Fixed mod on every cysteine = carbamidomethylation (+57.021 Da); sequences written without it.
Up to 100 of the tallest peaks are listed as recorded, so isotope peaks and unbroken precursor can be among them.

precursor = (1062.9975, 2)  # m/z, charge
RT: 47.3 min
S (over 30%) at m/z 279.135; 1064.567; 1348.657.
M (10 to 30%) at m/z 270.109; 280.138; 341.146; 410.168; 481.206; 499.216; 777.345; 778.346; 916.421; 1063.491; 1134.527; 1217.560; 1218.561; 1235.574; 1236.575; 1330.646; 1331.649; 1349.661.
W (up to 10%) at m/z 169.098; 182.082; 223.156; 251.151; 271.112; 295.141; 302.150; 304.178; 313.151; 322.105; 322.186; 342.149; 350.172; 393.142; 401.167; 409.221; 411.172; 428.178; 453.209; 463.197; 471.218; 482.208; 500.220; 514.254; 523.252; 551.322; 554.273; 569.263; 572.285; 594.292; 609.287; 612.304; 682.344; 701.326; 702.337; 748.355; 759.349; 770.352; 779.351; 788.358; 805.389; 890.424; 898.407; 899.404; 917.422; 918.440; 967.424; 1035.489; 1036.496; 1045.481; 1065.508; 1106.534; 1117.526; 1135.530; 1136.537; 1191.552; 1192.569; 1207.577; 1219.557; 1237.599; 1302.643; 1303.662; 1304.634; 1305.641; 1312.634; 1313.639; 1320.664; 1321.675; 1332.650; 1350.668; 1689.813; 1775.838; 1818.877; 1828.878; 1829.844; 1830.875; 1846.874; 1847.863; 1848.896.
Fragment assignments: 182.08 -> y1 | 279.14 -> y2 | 350.17 -> y3 | 777.35 -> y8 | 890.42 -> y9 | 251.15 -> b2 | 322.19 -> b3 | 409.22 -> b4 | 572.29 -> b5 | 701.33 -> b6 | 788.36 -> b7 | 916.42 -> b8 | 1134.53 -> b10 | 1235.57 -> b11 | 1348.66 -> b12 | 1775.84 -> b17 | 1846.87 -> b18 | 304.18 -> b3-H2O | 554.27 -> b5-H2O | 770.35 -> b7-H2O | 898.41 -> b8-H2O | 1045.48 -> b9-H2O | 1217.56 -> b11-H2O | 609.29 -> b11-H2O^2 | 1330.65 -> b12-H2O | 1829.84 -> b18-NH3 | 223.16 -> a2 | 1106.53 -> a10 | 1207.58 -> a11 | 1320.66 -> a12 | 1818.88 -> a18 | 169.10 -> int AP | 270.11 -> int PGD | 341.15 -> int PGDA | 428.18 -> int PGDAS | 499.22 -> int PGDASA | 271.11 -> int PGD M+1 | 280.14 -> y2 M+1 | 342.15 -> int PGDA M+1 | 500.22 -> int PGDASA M+1 | 778.35 -> y8 M+1 | 779.35 -> y8 M+2 | 899.40 -> b8-H2O M+1 | 917.42 -> b8 M+1 | 1135.53 -> b10 M+1 | 1136.54 -> b10 M+2 | 1218.56 -> b11-H2O M+1 | 1219.56 -> b11-H2O M+2 | 1236.58 -> b11 M+1 | 1321.68 -> a12 M+1 | 1331.65 -> b12-H2O M+1 | 1332.65 -> b12-H2O M+2 | 1349.66 -> b12 M+1 | 1350.67 -> b12 M+2 | 1847.86 -> b18 M+1
Assignment: HIASYESQFATLPGDASAPY (99%)
Mods: none | Precursor error: +0.2 ppm | Intensity explained: 75% | Cleavages seen: 13 of 19 | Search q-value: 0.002 | Source protein: Elongation factor 1-beta (FUG_LOCUS257877, A0A2H3FTD3) | Location: 59-78 | Stretches of unproven order: H1-I2, F9-A10, P13-S17

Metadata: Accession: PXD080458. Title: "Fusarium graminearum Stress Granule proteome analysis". Sampled organism(s): Fusarium graminearum. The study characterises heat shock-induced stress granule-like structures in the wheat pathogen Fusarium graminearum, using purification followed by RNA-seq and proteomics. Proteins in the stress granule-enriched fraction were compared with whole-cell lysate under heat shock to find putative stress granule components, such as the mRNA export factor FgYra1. Conditions of this sample: extract: stress granule-enriched fraction. Proteins were proteolysed with trypsin. Tandem mass spectra were obtained on Q Exactive.